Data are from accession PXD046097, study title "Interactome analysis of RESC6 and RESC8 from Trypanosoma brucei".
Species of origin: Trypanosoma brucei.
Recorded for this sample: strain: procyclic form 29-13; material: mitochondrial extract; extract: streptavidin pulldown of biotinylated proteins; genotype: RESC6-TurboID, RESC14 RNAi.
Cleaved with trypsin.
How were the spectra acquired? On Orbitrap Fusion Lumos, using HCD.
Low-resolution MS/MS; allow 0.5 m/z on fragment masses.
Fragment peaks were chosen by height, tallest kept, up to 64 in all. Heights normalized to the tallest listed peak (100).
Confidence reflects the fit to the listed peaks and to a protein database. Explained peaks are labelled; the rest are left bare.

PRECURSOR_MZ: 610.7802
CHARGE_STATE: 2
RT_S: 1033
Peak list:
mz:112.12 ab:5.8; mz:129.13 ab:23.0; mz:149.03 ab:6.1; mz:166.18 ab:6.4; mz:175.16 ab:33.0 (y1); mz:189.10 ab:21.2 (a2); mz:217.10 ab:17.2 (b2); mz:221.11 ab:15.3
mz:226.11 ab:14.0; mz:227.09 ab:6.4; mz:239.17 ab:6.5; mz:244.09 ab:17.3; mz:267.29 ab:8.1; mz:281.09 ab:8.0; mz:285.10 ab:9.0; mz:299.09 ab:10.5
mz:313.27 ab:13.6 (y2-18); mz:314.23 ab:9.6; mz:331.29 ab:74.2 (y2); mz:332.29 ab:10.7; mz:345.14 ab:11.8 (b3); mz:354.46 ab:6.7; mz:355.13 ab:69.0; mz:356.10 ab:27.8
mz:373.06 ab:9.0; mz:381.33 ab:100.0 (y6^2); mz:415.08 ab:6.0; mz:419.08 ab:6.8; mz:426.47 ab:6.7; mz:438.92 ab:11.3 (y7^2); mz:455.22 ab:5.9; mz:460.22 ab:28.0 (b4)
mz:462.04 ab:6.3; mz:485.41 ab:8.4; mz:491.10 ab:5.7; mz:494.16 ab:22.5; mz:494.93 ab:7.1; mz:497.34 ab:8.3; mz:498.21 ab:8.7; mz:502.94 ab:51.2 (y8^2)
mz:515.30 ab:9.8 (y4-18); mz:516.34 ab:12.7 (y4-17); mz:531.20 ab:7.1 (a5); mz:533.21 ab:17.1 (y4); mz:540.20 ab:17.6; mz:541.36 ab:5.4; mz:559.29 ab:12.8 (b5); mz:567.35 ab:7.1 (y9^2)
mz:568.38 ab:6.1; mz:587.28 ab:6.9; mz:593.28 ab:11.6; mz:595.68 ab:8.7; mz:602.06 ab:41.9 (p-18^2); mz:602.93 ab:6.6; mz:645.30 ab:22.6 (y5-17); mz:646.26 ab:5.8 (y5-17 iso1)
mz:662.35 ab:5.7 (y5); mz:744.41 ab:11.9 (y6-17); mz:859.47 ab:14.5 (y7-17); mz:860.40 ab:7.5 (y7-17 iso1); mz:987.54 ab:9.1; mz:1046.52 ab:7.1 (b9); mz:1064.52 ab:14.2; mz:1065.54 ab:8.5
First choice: SEQDVESDRR
Conf.: firm, 99%
Molecular formula: C46H77N17O22 | Calculated monoisotopic mass: 1219.5429 Da | Precursor mass error: +2.4 ppm | Bond coverage: 8 of 9 | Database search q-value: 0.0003 | Protein match: 2-oxoglutarate dehydrogenase subunit, putative (Tb11.47.0004, Q387A7) | Organism: Trypanosoma brucei | Neutral mass: 1219.546 Da